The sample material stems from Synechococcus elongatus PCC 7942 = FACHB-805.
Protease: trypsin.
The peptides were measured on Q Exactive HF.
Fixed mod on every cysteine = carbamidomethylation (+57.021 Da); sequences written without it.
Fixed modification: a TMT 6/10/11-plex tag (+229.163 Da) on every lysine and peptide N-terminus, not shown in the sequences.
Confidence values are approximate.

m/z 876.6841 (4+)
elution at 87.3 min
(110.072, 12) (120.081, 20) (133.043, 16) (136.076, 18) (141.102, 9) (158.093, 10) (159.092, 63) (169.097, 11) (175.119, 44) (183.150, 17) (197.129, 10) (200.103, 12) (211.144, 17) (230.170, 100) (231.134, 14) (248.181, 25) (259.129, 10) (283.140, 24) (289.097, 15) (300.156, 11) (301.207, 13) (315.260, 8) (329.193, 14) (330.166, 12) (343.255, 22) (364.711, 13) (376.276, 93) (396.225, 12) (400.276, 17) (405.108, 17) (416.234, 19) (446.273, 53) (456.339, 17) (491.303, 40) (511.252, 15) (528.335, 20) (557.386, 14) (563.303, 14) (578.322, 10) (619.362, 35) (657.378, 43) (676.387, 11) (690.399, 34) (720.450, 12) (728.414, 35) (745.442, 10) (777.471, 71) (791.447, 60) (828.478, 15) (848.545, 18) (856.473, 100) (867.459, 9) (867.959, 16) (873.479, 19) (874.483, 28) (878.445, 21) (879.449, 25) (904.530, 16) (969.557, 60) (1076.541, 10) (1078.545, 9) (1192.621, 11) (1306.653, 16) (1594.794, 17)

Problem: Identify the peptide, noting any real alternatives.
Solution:
1. AVQEAQIWCEDPANLDELCQITAQDK (99%)

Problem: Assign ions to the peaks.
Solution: C(cam) immonium = 133.043, int(PA-CO) = 141.102, W immonium = 159.092, int(PA) = 169.097, int(AQ) = 200.103, whole tag = 230.170, int(PAN) = 283.140, int(CQ) = 289.097, b1 = 301.207, y1 = 376.276, y5++ = 396.225, b2 = 400.276, int(CED) = 405.108, y2 = 491.303, int(PANLD) = 511.252, b3 = 528.335, y3 = 619.362, b4 = 657.378, y4 = 690.399, b5 = 728.414, y5 = 791.447, a6 = 828.478, b6 = 856.473, y6 = 904.530, b7 = 969.557, y8 = 1192.621
Apparently also in the isolation window: GEFLSDAQLDALSR (2+, m/z 875.96): y1 = 175.119, b2 = 416.234, y4 = 446.273, b3 = 563.303, b4 = 676.387, y8 = 873.479, b6 = 878.445